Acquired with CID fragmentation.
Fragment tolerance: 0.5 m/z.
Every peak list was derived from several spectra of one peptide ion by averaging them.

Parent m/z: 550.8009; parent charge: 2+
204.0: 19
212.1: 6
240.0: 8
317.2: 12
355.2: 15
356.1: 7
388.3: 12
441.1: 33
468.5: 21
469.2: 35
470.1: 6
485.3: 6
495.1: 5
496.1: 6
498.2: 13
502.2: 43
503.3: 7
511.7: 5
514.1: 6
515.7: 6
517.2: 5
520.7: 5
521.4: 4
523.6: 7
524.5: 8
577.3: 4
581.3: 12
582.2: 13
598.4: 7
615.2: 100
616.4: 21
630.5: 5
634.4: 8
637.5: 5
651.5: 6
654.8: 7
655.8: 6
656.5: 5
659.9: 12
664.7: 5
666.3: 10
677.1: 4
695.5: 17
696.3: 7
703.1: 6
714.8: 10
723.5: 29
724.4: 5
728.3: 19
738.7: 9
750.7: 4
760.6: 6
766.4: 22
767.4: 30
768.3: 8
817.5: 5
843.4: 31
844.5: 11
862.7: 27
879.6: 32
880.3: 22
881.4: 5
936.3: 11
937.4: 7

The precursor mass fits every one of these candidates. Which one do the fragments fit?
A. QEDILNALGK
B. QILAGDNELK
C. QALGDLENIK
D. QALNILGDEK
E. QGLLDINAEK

The answer is A, QEDILNALGK. Matching the b and y ions to the spectrum gives 7 for A, 3 for B, 4 for C, 0 for D and 0 for E.

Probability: 0.99
Marked peaks:
ion	m/z
y2	204.0
y3	317.2
y4	388.3
y5	502.2
y6	615.2
y7	728.3
y8	843.4
b2-H2O	240.0
b3-H2O	355.2
b4-NH3	469.2
b5-H2O	581.3
b5-NH3	582.2
b7-H2O	766.4
b7-NH3	767.4
b8-NH3	880.3
b9-H2O	936.3
b4-NH3 isotope	470.1
y5 isotope	503.3
b7-NH3 isotope	768.3
y8 isotope	844.5
b8-NH3 isotope	881.4